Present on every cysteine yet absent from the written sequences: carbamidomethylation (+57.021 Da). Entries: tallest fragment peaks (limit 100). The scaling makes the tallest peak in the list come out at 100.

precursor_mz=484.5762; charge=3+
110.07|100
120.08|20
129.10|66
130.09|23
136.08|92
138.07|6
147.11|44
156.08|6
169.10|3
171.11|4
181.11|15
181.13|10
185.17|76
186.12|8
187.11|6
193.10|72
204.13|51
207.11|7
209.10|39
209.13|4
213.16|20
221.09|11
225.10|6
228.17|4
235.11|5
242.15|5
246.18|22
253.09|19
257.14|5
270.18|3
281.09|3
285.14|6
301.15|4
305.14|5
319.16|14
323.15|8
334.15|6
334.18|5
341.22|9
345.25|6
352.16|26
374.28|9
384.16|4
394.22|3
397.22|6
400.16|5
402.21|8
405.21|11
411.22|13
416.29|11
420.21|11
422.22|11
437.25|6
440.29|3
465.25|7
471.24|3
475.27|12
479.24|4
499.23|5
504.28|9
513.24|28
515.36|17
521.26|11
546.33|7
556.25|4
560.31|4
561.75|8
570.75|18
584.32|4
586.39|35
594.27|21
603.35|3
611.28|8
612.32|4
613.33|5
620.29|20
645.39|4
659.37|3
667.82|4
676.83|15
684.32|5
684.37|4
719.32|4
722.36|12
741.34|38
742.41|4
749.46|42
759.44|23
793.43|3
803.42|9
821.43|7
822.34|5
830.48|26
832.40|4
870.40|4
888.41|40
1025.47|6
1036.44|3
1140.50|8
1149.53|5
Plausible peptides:
#1 VLVDHFGYTTDGK	secure
Formula: C66H98N16O21
Theoretical neutral mass: 1450.7092 Da
Precursor error: -1.7 ppm
From protein: Apolipoprotein B-100 (Apob, E9Q414)
Location: 733-745
Taxon: Mus musculus
Precursor neutral mass: 1450.707 Da
Order taken from the database: none
Marked peaks: 147.11 (y1), 204.13 (y2), 319.16 (y3), 420.21 (y4), 521.26 (y5), 684.32 (y6), 741.34 (y7), 888.41 (y8), 1025.47 (y9), 513.24 (y9^2+), 1140.50 (y10), 570.75 (y10^2+), 620.29 (y11^2+), 676.83 (y12^2+), 213.16 (b2), 129.10 (y1-18), 130.09 (y1-17), 186.12 (y2-18), 187.11 (y2-17), 301.15 (y3-18), 334.15 (y6-17^2+), 870.40 (y8-18), 561.75 (y10-18^2+), 611.28 (y11-18^2+), 667.82 (y12-18^2+), 185.17 (a2), 193.10 (int GY-28), 221.09 (int GY), 225.10 (int DH-28), 253.09 (int DH), 257.14 (int HF-28), 285.14 (int HF), 352.16 (int VDH), 400.16 (int DHF), 465.25 (int LVDH), 499.23 (int VDHF), 110.07 (immonium H), 120.08 (immonium F), 136.08 (immonium Y)

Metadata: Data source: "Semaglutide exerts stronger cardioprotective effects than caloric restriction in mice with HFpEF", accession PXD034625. Organism(s): Mus musculus. Sample conditions: material: blood plasma. Digest: trypsin. How were the ions fragmented? By HCD.